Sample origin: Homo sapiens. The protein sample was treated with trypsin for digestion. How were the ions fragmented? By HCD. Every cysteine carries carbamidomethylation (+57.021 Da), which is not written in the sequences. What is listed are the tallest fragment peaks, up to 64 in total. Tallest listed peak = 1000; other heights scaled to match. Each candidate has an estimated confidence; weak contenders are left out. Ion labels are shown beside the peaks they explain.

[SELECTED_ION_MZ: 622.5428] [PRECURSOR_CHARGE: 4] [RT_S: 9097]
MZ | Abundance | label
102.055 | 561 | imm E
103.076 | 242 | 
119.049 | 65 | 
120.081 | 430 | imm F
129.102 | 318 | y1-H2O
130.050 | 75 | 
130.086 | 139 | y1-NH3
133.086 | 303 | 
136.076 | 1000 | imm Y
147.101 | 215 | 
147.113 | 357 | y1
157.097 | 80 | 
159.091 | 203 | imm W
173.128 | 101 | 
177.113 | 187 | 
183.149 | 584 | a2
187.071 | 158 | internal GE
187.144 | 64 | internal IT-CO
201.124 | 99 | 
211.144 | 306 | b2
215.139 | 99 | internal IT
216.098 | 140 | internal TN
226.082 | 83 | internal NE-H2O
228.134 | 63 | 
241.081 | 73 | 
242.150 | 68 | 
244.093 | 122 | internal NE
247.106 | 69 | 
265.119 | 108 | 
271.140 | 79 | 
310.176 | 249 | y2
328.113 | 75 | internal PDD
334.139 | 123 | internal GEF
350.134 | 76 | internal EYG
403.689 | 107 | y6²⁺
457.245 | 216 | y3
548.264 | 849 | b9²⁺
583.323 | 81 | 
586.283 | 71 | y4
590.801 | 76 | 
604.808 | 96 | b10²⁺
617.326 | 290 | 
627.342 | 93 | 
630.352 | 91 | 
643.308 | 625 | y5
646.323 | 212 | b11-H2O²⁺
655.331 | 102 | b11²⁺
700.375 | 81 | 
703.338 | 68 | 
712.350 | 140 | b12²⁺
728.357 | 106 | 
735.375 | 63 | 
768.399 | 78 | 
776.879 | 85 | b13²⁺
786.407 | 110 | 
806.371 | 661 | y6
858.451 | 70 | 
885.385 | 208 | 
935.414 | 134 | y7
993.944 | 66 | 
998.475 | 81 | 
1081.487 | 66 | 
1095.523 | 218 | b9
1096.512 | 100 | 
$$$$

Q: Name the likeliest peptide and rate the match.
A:
1) PIWTRNPDDITNEEYGEFYK, almost certain, 99%

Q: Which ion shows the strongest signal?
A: m/z 136.076, ion imm Y, the immonium ion of tyrosine.

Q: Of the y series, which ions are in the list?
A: y1, y2, y3, y4, y5, y6 and y7.

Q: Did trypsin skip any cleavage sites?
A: Yes: after R5 (1 in all).

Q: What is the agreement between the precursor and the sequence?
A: Taking 622.5420 as the calculated m/z, the error equals +1.2 ppm.